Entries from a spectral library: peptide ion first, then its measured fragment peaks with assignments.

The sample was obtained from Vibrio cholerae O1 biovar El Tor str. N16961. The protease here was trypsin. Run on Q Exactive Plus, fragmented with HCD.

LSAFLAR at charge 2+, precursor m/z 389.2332
110.071 34
120.080 999 immonium F
125.106 24
129.102 108
130.086 33
131.081 23
136.075 69
147.112 101
162.090 76
167.019 36
173.128 137 a2
175.118 380 y1
183.112 68 b2-H2O
199.179 34
201.122 86 b2
207.112 254
229.129 21 y2-NH3
230.424 22
235.106 76
246.155 29 y2
254.148 88 b3-H2O
258.146 27
274.117 75
276.153 70
290.146 23
292.126 22
306.144 26 internal SAF
359.237 80 y3
363.202 31
370.170 113
387.197 321
486.267 25
506.305 207 y4
543.285 436
577.343 508 y5
612.305 25
630.319 478
646.361 26 y6-H2O
664.374 610 y6
674.355 27
Match probability: 99%